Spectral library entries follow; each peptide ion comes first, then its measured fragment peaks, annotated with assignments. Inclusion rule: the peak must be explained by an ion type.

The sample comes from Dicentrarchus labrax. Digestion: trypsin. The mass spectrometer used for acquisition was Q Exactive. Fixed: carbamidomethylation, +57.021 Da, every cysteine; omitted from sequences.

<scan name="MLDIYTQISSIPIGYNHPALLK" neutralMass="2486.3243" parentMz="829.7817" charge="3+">
<mzs>183.149 187.144 201.123 211.144 214.155 217.137 229.118 230.113 242.150 245.132 247.107 260.197 265.118 277.155 282.181 342.202 343.197 360.158 375.166 392.181 393.177 445.248 473.243 493.228 506.261 541.371 611.850 636.304 678.429 682.330 792.472 865.412 955.535 1012.557 1125.643 1205.676 1222.694 1335.778 1422.809 1509.842</mzs>
<intensities>12 15 13 6 3 42 9 13 4 17 3 5 3 4 4 4 5 61 6 7 8 11 6 3 5 23 18 4 6 16 7 6 4 23 6 7 100 5 5 13</intensities>
<ion>"internal IP-CO" "y3++" "internal IS" "internal IP" "internal QI-CO" "a2+" "internal LD" "internal TQ" "internal QI" "b2+" "internal YT-H2O" "y2+" "internal YT" "internal IY" "internal PAL" "internal LDI" "internal TQI" "b3+" "internal YTQ-H2O" "internal DIY" "internal YTQ" "a4+" "b4+" "internal DIYT" "internal IYTQ" "y5+" "y11++" "b5+" "y6+" "internal PIGYNH" "y7+" "b7+" "y8+" "y9+" "y10+" "y11-NH3+" "y11+" "y12+" "y13+" "y14+"</ion>
</scan>
Confidence: confident

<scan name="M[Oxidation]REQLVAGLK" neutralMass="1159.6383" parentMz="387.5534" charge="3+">
<mzs>84.045 84.081 86.097 101.071 104.053 112.087 129.066 129.102 130.087 143.118 147.113 171.113 228.134 240.146 242.150 242.186 260.197 281.126 317.219 341.217 369.188 433.186 487.324 497.246 533.251 561.245 600.406 610.328 646.336 657.303 674.329</mzs>
<intensities>7 12 100 4 2 1 2 14 8 6 18 11 5 2 2 2 4 2 8 2 1 3 11 8 2 17 2 2 5 2 7</intensities>
<ion>"E-H2O immonium" "K-NH3 immonium" "L/I immonium" "Q immonium" "M immonium" "R-NH3 immonium" "internal AG" "y1-H2O+" "y1-NH3+" "internal VA-CO" "y1+" "internal VA" "internal VAG" "b2-CH4SO+" "internal QL" "y2-H2O+" "y2+" "b4++" "y3+" "internal QLV" "b3-CH4SO+" "b3+" "y5+" "b4-CH4SO+" "a4+" "b4+" "y6+" "b5-CH4SO+" "a5+" "b5-NH3+" "b5+"</ion>
</scan>
Confidence: confident

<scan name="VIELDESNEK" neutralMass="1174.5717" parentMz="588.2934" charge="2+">
<mzs>84.045 84.081 86.097 87.056 102.055 129.102 130.087 147.113 185.165 213.159 215.139 229.118 243.134 276.155 342.202 390.197 477.230 606.272 721.297 834.378 963.426</mzs>
<intensities>10 27 100 7 7 80 9 29 88 31 8 5 11 7 7 6 14 8 18 14 30</intensities>
<ion>"E-H2O immonium" "K-NH3 immonium" "L/I immonium" "N immonium" "E immonium" "y1-H2O+" "y1-NH3+" "y1+" "a2+" "b2+" "internal IE-CO" "internal LD" "internal IE" "y2+" "b3+" "y3+" "y4+" "y5+" "y6+" "y7+" "y8+"</ion>
</scan>
Confidence: confident